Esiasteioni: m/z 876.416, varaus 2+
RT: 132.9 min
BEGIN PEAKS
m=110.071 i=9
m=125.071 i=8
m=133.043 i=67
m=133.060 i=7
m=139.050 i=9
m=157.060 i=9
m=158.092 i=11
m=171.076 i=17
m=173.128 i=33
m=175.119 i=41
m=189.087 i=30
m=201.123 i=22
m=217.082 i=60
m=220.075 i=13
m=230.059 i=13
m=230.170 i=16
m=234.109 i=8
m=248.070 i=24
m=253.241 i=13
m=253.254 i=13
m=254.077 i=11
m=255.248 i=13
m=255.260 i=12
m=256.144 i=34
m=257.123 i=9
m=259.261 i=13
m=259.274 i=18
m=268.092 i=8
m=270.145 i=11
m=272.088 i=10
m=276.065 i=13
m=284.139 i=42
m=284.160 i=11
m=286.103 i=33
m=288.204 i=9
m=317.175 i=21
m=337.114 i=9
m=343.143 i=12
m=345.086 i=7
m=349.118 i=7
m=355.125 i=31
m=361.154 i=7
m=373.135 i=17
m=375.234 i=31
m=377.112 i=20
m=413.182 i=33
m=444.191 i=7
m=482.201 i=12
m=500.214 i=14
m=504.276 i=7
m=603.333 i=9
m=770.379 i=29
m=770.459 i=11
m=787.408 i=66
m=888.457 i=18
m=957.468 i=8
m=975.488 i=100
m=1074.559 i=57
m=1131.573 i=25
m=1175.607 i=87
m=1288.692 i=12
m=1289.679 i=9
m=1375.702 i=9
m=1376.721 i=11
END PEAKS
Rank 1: TDC[+57.0215]SLTVSTPWESLR
How sure: confident
PTMs: carbamidomethylation on C3
Molecular formula: C74H118N20O27S
Calculated mass: 1750.8196 Da
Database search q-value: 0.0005
Fragment matches: imm(C(cam)) (133.043); y1-NH3 (158.092); int(SL-CO) (173.128); y1 (175.119); a2 (189.087); int(SL) (201.123); b2 (217.082); int(C[+57.0215]S-CO) (220.075); int(C[+57.0215]S-H2O) (230.059); int(C[+57.0215]S) (248.070); int(PW-CO) (256.144); int(DC[+57.0215]) (276.065); int(PW) (284.139); y2 (288.204); int(C[+57.0215]SL-H2O) (343.143); a3 (349.118); int(C[+57.0215]SL) (361.154); y3 (375.234); b3 (377.112); int(PWE) (413.182); int(PWES) (500.214); y4 (504.276); y6-NH3 (770.379); y6 (787.408); y7 (888.457); y8 (975.488); y9 (1074.559); y10 (1175.607); y11 (1288.692)

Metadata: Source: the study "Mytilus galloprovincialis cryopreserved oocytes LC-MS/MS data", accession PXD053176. Sample organism: Mytilus galloprovincialis. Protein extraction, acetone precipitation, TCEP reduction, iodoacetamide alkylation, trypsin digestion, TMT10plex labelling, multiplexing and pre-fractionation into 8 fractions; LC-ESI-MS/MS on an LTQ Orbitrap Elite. Conditions of this sample: material: oocytes; multiplexed conditions: seawater control, DMSO 1.5 M, ethylene glycol 1.5 M, each cryoprotectant with flash freezing or monitored slow freezing; fraction: 3. Protease used: trypsin. The experiment used LTQ Orbitrap Elite as its mass spectrometer.